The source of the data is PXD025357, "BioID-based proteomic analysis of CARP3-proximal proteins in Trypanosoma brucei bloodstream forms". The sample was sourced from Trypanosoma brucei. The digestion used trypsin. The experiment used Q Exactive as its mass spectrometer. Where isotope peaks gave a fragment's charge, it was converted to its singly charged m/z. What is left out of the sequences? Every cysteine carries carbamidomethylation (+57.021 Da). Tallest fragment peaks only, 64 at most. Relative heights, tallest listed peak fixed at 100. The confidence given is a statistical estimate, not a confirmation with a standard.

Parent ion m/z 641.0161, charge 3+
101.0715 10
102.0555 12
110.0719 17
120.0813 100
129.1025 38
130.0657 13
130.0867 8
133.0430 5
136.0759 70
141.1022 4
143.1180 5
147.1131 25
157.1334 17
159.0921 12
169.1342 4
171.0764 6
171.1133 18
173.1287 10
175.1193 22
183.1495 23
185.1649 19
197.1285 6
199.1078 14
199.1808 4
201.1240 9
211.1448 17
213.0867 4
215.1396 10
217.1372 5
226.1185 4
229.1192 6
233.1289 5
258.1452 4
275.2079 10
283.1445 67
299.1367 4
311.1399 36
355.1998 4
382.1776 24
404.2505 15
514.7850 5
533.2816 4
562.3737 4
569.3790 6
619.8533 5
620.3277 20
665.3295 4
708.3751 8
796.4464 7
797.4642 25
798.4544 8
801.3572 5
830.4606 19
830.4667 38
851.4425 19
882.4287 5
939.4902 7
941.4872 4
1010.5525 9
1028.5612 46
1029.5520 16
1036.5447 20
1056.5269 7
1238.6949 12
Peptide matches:
* FYALSTPLPTPITN[+0.9840]EKK (confidence 98%)
Elemental formula: C90H141N19O27; Theoretical neutral mass: 1920.0244 Da; Precursor mass error: +1.1 ppm; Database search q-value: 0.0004; Observed mass: 1920.026 Da
Labelled peaks: 147.1131 -> y1 +K; 275.2079 -> y2 +K; 404.2505 -> y3 +E; 620.3277 -> y5 +TN[+0.9840]; 830.4606 -> y7 +PI; 1028.5612 -> y9 +PT; 514.7850 -> y9 2+; 1238.6949 -> y11 +PL; 619.8533 -> y11 2+; 311.1399 -> b2 +FY; 382.1776 -> b3 +A; 129.1025 -> y1-H2O; 130.0867 -> y1-NH3; 1010.5525 -> y9-H2O; 665.3295 -> b6-H2O; 283.1445 -> a2; 171.1133 -> internal TP-CO; 173.1287 -> internal LS-CO; 183.1495 -> internal PL-CO; 197.1285 -> internal IT-H2O; 199.1078 -> internal TP; 201.1240 -> internal LS; 211.1448 -> internal PL; 215.1396 -> internal IT; 258.1452 -> internal EK; 102.0555 -> immonium E; 120.0813 -> immonium F; 136.0759 -> immonium Y